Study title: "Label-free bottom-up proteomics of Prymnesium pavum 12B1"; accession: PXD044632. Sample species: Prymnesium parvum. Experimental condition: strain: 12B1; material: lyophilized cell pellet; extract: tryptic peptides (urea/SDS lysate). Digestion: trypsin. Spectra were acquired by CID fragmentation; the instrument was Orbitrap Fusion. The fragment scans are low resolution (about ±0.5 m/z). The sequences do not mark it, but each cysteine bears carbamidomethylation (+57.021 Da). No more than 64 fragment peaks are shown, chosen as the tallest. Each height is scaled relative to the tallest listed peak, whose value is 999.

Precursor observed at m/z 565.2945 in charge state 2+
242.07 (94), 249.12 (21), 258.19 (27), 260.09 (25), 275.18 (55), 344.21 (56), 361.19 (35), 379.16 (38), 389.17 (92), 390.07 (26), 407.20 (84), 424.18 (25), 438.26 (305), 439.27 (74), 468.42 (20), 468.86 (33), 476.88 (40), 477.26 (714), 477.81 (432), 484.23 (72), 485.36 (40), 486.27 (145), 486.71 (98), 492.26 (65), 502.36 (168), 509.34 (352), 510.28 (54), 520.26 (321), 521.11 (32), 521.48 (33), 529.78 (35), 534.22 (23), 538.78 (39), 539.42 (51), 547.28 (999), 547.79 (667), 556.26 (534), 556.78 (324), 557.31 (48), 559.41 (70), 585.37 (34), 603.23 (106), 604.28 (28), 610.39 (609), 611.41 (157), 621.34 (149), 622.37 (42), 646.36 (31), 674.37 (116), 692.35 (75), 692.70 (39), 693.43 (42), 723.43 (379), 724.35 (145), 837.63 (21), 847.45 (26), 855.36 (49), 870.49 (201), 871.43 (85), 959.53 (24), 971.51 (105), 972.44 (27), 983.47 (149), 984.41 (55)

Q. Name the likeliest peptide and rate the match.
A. ASTFLTAYQK
Probability: 99%

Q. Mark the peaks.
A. y5 610.39, precursor-H2O^2+ 556.26, y6 723.43, y4 509.34, b5 520.26, y3 438.26, y7 870.49, b5-H2O 502.36, y5 isotope 611.41, b9 983.47, b6 621.34, y8^2+ 486.27, y6 isotope 724.35, b7-H2O 674.37, y8 971.51, b3-H2O 242.07, b4-H2O 389.17, y7 isotope 871.43, b4 407.20, b7 692.35, y3 isotope 439.27, y2 275.18, b9 isotope 984.41, y4 isotope 510.28, b8 855.36, b6 isotope 622.37, a4 379.16, y9^2+ 529.78, b5 isotope 521.11, y8 isotope 972.44, y2-NH3 258.19, b4-H2O isotope 390.07, b3 260.09

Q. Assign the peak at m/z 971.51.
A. It is y8 at m/z 971.51: the last 8 residues (TFLTAYQK), charge 1+.

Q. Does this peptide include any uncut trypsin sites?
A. None present.

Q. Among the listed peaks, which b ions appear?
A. b3, b4, b5, b6, b7, b8 and b9.

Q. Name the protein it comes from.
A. Aconitate hydratase B (AB1Y20_016560, A0AB34IB11), residues 30 to 39.